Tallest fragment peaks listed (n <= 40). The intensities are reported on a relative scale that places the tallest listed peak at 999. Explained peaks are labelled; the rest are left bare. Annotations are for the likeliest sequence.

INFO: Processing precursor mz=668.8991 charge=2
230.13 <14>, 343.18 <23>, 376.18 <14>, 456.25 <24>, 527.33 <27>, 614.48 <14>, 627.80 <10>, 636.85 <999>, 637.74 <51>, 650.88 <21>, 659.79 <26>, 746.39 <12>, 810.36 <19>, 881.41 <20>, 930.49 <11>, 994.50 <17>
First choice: unknown

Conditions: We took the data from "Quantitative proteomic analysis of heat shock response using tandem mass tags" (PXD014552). organism=Saccharomyces cerevisiae. Yeast proteome changes during the heat shock response were quantified with TMT 2-plex labelling to assess the precision of peptide-level quantitation using multinotch MS3. Each labelled mix combines two conditions, was fractionated by basic-pH reversed-phase chromatography, and was analysed as a series of fractions; three such experiments were run. Sample details: run type: fraction series; method: TMT 2-plex, multinotch SPS-MS3, Orbitrap Fusion; fraction: super-fraction 2. Fragment tolerance: 0.5 m/z.